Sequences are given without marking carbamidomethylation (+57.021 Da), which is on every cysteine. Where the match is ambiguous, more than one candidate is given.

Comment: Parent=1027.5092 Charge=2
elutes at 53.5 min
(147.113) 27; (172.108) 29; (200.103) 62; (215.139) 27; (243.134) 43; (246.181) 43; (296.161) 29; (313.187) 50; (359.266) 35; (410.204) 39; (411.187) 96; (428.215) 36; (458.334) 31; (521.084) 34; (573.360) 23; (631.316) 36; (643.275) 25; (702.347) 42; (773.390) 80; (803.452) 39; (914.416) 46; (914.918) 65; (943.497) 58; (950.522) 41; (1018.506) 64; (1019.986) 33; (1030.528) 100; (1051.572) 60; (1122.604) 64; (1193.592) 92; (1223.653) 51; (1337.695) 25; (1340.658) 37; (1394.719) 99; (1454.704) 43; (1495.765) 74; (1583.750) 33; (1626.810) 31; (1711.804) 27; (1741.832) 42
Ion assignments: 147.113 y1+, 246.181 y2+, 359.266 y3+, 458.334 y4+, 573.360 y5+, 803.452 y7+, 950.522 y8+, 1051.572 y9+, 1122.604 y10+, 1223.653 y11+, 1337.695 y12+, 1394.719 y13+, 1495.765 y14+, 1626.810 y15+, 1741.832 y16+, 200.103 b2+, 313.187 b3+, 428.215 b4+, 296.161 b3-NH3+, 410.204 b4-H2O+, 411.187 b4-NH3+, 643.275 b6-NH3+, 172.108 a2+, 1018.506 precursor-H2O++
Peptide matches:
1. QALDMTGNTATFTEDVIVK (prob. 99%)
Calculated monoisotopic mass: 2053.0038 Da
Precursor error: +0.0 ppm
Explained intensity: 58%
Backbone bonds with an ion: 16 of 18
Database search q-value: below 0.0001
Source protein: Lipopolysaccharide export system protein LptA (lptA, A0A6L9JQP2)
Residues: 39-57
Species: Photorhabdus laumondii
Probable co-eluting peptide: ELVGAENFYSGIAAAEQQR (2+), giving 243.134 b2+, 631.316 y5+, 702.347 y6+, 773.390 y7+, 943.497 y9+, 1030.528 y10+, 1193.592 y11+, 1340.658 y12+, 1454.704 y13+, 1583.750 y14+, 1711.804 y16+

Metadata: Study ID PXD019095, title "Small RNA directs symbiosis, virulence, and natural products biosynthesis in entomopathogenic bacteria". The sample is from Photorhabdus laumondii. Proteins were subjected to digestion with trypsin. The data come from Q Exactive.